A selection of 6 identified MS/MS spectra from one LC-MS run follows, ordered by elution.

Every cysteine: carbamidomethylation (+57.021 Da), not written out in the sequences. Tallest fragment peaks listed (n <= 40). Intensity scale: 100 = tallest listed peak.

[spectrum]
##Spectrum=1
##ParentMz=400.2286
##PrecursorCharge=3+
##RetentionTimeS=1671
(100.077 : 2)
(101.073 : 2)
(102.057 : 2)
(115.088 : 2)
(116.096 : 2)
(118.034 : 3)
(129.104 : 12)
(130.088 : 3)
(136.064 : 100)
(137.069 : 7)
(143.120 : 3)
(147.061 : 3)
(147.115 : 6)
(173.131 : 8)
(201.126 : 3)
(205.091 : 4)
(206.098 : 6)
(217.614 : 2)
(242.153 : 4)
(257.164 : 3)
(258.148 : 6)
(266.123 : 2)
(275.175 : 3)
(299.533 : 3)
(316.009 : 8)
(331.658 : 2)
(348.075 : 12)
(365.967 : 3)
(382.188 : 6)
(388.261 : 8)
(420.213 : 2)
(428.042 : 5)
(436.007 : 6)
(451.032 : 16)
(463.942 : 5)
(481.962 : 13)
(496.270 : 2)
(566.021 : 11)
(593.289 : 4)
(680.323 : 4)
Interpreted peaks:
102.057 → a1
130.088 → y1-17
147.115 → y1
258.148 → y2-17
275.175 → y2
382.188 → b3-18
388.261 → y3
593.289 → b5-18
680.323 → b6-18
Hits:
- ENRPNSLIQK | 0.90
Formula: C50H87N17O17 | Cleavages seen: 3 of 9 | From protein: SDR family oxidoreductase (RAK27_12585, A0AAW9K6X6) | Location: 217-226 | Taxon: Carnobacterium maltaromaticum | Observed mass: 1197.664 Da

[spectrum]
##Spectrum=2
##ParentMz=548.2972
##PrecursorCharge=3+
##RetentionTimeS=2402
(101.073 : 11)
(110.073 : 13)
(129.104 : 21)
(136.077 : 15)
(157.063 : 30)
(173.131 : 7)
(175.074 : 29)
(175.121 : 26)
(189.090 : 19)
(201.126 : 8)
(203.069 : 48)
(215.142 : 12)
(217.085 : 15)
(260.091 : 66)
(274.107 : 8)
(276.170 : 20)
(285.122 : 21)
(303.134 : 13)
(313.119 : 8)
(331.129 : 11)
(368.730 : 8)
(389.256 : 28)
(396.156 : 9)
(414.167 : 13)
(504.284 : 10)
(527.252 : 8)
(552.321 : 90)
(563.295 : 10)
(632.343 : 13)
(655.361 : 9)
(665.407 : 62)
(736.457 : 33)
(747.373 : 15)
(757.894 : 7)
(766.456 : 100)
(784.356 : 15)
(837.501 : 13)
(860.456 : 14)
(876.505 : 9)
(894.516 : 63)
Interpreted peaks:
101.073 → immonium Q
110.073 → immonium H
175.121 → y1
504.284 → y4
563.295 → y9(2+)
632.343 → y5
655.361 → b5
747.373 → y6
757.894 → y12(2+)
860.456 → y7
Hits:
- KEIFHQLDQSLER | 0.90
Formula: C72H115N21O23 | Cleavages seen: 8 of 12 | From protein: Aldo/keto reductase (RAK27_17300, A0AAW9K0N8) | Location: 105-117 | Taxon: Carnobacterium maltaromaticum | Observed mass: 1641.870 Da

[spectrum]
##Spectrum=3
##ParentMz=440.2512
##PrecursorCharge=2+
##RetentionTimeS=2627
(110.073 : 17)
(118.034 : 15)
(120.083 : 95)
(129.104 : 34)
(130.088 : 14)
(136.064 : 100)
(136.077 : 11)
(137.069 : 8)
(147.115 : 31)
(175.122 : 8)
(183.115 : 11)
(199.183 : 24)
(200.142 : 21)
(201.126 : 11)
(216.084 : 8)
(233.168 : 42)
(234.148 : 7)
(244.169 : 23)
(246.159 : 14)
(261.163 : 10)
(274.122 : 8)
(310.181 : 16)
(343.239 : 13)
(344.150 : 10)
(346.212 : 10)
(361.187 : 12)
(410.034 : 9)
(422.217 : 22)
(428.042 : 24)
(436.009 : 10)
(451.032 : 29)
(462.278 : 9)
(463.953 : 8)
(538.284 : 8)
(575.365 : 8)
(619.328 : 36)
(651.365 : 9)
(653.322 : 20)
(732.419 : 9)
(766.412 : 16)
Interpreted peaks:
129.104 → y1-18
130.088 → y1-17
136.077 → immonium Y
147.115 → y1
199.183 → a2
310.181 → y2
653.322 → y5
766.412 → y6
Hits:
- LLDDIYK | 0.99
Formula: C41H66N8O13 | Cleavages seen: 4 of 6 | From protein: Helix-turn-helix domain-containing protein (RAK27_09235, A0AAW9JYX8) | Location: 116-122 | Taxon: Carnobacterium maltaromaticum | Observed mass: 878.488 Da

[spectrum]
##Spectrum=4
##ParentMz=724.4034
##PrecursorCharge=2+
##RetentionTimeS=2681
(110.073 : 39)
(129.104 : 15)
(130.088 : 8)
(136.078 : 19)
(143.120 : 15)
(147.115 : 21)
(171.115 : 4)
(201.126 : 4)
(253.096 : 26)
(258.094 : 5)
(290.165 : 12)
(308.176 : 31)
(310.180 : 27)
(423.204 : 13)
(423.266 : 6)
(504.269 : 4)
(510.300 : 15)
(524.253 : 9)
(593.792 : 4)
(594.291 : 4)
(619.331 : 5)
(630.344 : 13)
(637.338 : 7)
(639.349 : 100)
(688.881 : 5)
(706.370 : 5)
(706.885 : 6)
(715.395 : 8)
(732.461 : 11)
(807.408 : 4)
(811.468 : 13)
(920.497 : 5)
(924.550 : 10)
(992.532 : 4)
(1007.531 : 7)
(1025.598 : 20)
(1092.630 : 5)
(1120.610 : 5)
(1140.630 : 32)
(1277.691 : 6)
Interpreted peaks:
110.073 → immonium H
129.104 → y1-18
130.088 → y1-17
136.078 → immonium Y
143.120 → a2
147.115 → y1
171.115 → b2
201.126 → LS internal
253.096 → HD internal
290.165 → b3-18
308.176 → b3
310.180 → y2
423.204 → b4
423.266 → y3
504.269 → b10-18(2+)
510.300 → y4
524.253 → b5
619.331 → b6-18
630.344 → y11-18(2+)
637.338 → b6
639.349 → y11(2+)
688.881 → y12(2+)
715.395 → parent-18(2+)
807.408 → b8-18
811.468 → y7
920.497 → b9-18
924.550 → y8
1007.531 → b10-18
1025.598 → y9
1120.610 → b11-18
1140.630 → y10
1277.691 → y11
Hits:
- AVHDTLSTISLYK | 0.99
Formula: C65H106N16O21 | Cleavages seen: 10 of 12 | From protein: Peptidoglycan binding domain protein (BN424_mp0035, A0A1Z5AWZ2) | Location: 152-164 | Taxon: Carnobacterium maltaromaticum | Observed mass: 1446.792 Da

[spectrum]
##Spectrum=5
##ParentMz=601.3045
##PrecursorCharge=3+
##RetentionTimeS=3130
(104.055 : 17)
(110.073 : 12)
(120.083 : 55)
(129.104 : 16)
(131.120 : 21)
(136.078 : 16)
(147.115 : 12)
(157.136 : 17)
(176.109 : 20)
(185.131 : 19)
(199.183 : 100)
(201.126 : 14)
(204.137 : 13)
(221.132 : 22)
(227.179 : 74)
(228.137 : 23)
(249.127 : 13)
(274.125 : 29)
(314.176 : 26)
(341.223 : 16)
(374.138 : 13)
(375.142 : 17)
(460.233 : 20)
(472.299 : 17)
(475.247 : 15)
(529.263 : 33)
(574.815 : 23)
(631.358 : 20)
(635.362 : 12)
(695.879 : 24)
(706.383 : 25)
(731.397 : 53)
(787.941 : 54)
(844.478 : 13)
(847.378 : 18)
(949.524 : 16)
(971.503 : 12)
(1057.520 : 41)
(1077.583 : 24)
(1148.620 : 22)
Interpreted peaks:
104.055 → immonium M
110.073 → immonium H
136.078 → immonium Y
274.125 → b2
475.247 → y3
529.263 → y9(2+)
847.378 → y7
1057.520 → y9
Hits:
- LCVQIMPLADADHYR | 0.90
Formula: C78H124N22O23S2 | Cleavages seen: 4 of 14 | From protein: Catalase (RAK27_11075, A0AAW9JRT4) | Location: 264-278 | Taxon: Carnobacterium maltaromaticum | Observed mass: 1800.892 Da
Looks chimeric with: ILIAEIAGAGEKYPLSR, 3+, precursor 601.02. Ions: b2 227.179, y5 635.362, y8 949.524, y10 1077.583, y11 1148.620

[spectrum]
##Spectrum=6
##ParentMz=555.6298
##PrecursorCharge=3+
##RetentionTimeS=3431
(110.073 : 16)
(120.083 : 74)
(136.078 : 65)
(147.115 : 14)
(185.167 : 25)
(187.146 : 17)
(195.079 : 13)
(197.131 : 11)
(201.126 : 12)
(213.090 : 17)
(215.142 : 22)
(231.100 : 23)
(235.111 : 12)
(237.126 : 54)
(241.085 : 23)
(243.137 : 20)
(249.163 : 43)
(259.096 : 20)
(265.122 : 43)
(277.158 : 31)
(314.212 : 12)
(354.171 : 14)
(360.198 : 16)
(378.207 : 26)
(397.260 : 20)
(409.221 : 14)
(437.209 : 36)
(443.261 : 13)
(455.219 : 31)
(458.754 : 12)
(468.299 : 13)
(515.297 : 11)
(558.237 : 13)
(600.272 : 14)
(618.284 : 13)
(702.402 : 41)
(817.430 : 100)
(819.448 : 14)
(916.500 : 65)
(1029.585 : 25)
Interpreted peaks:
110.073 → immonium H
120.083 → immonium F
136.078 → immonium Y
147.115 → y1
187.146 → LT-28 internal
197.131 → LT-18 internal
215.142 → LT internal
231.100 → a2
235.111 → FS internal
237.126 → TY-28 internal
241.085 → b2-18
243.137 → EL internal
249.163 → YL-28 internal
259.096 → b2
265.122 → TY internal
277.158 → YL internal
354.171 → b3-18
360.198 → LTY-18 internal
378.207 → LTY internal
397.260 → y3
409.221 → y7(2+)
455.219 → b4-18
458.754 → y8(2+)
468.299 → y4
515.297 → y9(2+)
618.284 → b5-18
702.402 → y6
817.430 → y7
916.500 → y8
1029.585 → y9
Hits:
- EELTYLVDFSAHLK | 0.99
Formula: C77H117N17O24 | Cleavages seen: 8 of 13 | From protein: Ornithine carbamoyltransferase (argF, A0AAW9K323) | Location: 20-33 | Taxon: Carnobacterium maltaromaticum | Observed mass: 1663.868 Da

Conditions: Cells lysed in 8 M urea by bead beating, reduced (DTT), alkylated (chloroacetamide), trypsin digested, desalted; nanoLC C18 50 min gradient on Q Exactive HF-X, DDA, HCD, positive mode, label-free quantification. Sample details: material: bacterial cells; medium: meat simulation medium; time: exponential growth phase. Cleavage enzyme: trypsin. The mass spectrometer used was Q Exactive HF-X, with HCD as the fragmentation method.